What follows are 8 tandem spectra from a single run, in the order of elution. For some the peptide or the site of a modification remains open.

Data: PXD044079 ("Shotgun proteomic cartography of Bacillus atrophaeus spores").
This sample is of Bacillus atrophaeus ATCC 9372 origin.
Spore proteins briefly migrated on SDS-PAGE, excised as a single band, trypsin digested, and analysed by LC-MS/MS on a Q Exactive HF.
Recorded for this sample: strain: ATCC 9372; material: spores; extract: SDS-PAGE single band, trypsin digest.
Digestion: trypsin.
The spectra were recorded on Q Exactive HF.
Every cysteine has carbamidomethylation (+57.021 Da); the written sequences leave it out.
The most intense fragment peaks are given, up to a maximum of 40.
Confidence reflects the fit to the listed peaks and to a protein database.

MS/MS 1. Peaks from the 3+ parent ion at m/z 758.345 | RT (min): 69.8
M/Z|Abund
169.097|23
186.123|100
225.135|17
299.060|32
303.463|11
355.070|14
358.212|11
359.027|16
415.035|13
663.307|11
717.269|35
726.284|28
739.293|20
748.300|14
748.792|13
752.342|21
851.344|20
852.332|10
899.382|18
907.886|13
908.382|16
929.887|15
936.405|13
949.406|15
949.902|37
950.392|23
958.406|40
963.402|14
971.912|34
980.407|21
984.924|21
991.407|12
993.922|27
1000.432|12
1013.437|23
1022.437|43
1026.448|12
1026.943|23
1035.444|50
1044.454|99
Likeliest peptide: GKTATIYMTFENSKEWNSK, carrying a calcium ion in place of two protons (+37.947 Da) at an undetermined site [0.40]
Matched peaks: 169.097 -> b2-NH3 | 186.123 -> b2 | 358.212 -> b4 | 663.307 -> y5 | 752.342 -> prec-H2O(3+) | 851.344 -> y13(2+) | 899.382 -> y14-NH3(2+) | 907.886 -> y14(2+) | 908.382 -> y14(2+) M+1 | 949.406 -> y15-H2O(2+) | 949.902 -> y15-NH3(2+) | 958.406 -> y15(2+) | 984.924 -> y16-H2O(2+) | 993.922 -> y16(2+) | 1035.444 -> y17-H2O(2+) | 1044.454 -> y17(2+)

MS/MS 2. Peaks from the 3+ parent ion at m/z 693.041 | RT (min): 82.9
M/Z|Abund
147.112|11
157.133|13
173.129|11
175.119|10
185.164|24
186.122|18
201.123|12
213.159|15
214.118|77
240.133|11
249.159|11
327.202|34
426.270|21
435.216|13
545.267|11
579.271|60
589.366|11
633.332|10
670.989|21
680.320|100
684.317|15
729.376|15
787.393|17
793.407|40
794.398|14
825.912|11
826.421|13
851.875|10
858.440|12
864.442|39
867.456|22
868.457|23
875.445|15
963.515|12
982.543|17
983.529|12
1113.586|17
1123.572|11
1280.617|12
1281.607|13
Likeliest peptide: VNIVIEKGEMVAITGSSGSGK at M+1 [0.99]
Taxon: Bacillus atrophaeus
Matched peaks: 147.112 -> y1 | 185.164 -> int. IV-CO | 186.122 -> a2 | 213.159 -> int. IV | 214.118 -> b2 | 327.202 -> b3 | 426.270 -> b4 | 435.216 -> y5 | 579.271 -> y7 | 680.320 -> y8 | 793.407 -> y9 | 825.912 -> y17(2+) | 826.421 -> y17(2+) M+1 | 864.442 -> y10 | 875.445 -> y18(2+) | 963.515 -> y11 | 982.543 -> b9 | 1113.586 -> b10 | 1280.617 -> y14

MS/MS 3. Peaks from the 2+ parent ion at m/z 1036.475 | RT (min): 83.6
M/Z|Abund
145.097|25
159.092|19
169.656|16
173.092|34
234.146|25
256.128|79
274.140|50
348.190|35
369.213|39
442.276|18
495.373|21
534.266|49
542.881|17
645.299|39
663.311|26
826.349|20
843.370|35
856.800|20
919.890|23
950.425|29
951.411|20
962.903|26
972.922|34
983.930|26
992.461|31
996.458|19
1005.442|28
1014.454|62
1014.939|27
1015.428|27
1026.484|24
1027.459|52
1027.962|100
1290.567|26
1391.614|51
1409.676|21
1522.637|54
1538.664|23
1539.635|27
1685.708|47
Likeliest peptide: TATIYMTFENSKEWNSK plus a sodium ion in place of a proton (+21.982 Da), site not determined [0.90]
Taxon: Bacillus atrophaeus
Matched peaks: 145.097 -> a2 | 159.092 -> Imm-W | 173.092 -> b2 | 234.146 -> y2 | 256.128 -> b3-H2O | 274.140 -> b3 | 348.190 -> y3 | 369.213 -> b4-H2O | 534.266 -> y4 | 645.299 -> y5-H2O | 663.311 -> y5 | 843.370 -> y13(2+) | 919.890 -> b15(2+) | 950.425 -> y15(2+) | 992.461 -> y8 | 1027.459 -> prec-H2O(2+) | 1027.962 -> prec-NH3(2+) | 1290.567 -> y10 | 1391.614 -> y11 | 1522.637 -> y12 | 1538.664 -> b13 | 1685.708 -> y13

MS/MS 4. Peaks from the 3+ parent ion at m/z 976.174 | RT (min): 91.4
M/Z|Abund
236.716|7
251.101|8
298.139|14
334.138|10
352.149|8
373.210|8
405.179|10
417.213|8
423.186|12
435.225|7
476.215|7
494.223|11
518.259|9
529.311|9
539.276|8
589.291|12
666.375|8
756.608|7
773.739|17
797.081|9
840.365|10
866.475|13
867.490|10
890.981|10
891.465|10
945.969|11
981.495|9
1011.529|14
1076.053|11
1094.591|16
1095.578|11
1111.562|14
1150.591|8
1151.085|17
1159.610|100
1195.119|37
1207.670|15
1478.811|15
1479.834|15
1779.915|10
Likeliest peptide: IATSYAPAEIQGEDGTIILDTVHRPEK at M+2 [0.90]
Taxon: Bacillus atrophaeus
Matched peaks: 251.101 -> int. SY | 298.139 -> int. PAE | 334.138 -> int. TSY-H2O | 352.149 -> int. TSY | 373.210 -> b4 | 423.186 -> int. ATSY | 518.259 -> b5-H2O | 529.311 -> y4 | 589.291 -> b6-H2O | 666.375 -> y5 | 866.475 -> y7 | 945.969 -> y17-NH3(2+) | 981.495 -> y8 | 1094.591 -> y9 | 1150.591 -> y21-H2O(2+) | 1151.085 -> y21-NH3(2+) | 1159.610 -> y21(2+) | 1195.119 -> y22(2+) | 1207.670 -> y10 | 1478.811 -> y13 | 1779.915 -> y16

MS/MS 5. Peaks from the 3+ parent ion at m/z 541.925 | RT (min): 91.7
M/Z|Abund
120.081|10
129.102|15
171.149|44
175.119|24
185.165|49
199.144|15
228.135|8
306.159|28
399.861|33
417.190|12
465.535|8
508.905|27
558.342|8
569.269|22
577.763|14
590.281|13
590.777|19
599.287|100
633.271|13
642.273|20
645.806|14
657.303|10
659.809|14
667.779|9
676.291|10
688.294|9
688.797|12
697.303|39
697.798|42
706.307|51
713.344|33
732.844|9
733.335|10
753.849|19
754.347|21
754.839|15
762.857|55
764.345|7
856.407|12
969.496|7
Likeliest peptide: VLQEILGGHFGEMR with a calcium ion in place of two protons (+37.947 Da); the site is not settled [0.40]
Matched peaks: 120.081 -> Imm-F | 175.119 -> y1 | 185.165 -> a2 | 228.135 -> int. LGG | 306.159 -> y2 | 417.190 -> y7(2+) | 508.905 -> y13(3+) | 633.271 -> y11-H2O(2+) | 642.273 -> y11(2+) | 659.809 -> b12(2+) | 697.303 -> y12-H2O(2+) | 697.798 -> y12-NH3(2+) | 706.307 -> y12(2+) | 753.849 -> y13-H2O(2+) | 754.347 -> y13-NH3(2+) | 762.857 -> y13(2+)

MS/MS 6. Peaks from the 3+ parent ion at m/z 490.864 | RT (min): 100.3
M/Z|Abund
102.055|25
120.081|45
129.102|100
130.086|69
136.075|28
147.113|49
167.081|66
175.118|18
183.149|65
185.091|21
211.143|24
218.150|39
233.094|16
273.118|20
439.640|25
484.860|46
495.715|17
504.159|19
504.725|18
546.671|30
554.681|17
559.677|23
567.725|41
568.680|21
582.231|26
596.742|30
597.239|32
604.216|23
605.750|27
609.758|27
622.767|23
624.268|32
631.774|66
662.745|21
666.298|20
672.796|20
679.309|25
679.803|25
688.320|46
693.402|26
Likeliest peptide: EMSDFFEETVAK and a calcium ion in place of two protons (+37.947 Da), position not fixed by the fragments [0.40]
Matched peaks: 102.055 -> a1 | 120.081 -> Imm-F | 129.102 -> y1-H2O | 130.086 -> y1-NH3 | 147.113 -> y1 | 218.150 -> y2 | 233.094 -> a2 | 484.860 -> prec-H2O(3+) | 495.715 -> y8-H2O(2+) | 504.725 -> y8(2+) | 596.742 -> y10-H2O(2+) | 597.239 -> y10-NH3(2+) | 605.750 -> y10(2+) | 662.745 -> y11-NH3(2+)

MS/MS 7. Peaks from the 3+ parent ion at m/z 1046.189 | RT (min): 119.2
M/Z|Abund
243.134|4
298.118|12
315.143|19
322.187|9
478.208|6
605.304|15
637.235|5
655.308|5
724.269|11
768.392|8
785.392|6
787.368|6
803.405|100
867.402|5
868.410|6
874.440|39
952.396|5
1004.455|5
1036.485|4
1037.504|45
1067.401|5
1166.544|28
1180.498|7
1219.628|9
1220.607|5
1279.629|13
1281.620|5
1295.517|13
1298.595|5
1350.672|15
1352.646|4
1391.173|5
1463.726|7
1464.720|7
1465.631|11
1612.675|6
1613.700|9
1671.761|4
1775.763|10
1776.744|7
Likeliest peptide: EKYAYIMTELSNEVIALEYAPTPGEFR at M+2 [0.85]
Taxon: Bacillus atrophaeus
Matched peaks: 243.134 -> int. EL | 322.187 -> y2 | 605.304 -> y5 | 655.308 -> b5 | 768.392 -> b6 | 785.392 -> y7-H2O | 803.405 -> y7 | 874.440 -> y8 | 1037.504 -> y9 | 1166.544 -> y10 | 1279.629 -> y11 | 1350.672 -> y12

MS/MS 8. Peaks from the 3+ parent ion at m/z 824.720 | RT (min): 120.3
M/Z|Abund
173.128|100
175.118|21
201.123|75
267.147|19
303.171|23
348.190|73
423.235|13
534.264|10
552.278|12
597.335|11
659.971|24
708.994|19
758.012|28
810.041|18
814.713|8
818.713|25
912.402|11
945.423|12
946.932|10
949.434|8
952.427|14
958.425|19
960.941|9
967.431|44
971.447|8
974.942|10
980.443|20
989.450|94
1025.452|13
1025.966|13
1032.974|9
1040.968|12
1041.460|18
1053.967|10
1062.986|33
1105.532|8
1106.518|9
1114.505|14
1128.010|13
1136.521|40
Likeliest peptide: none found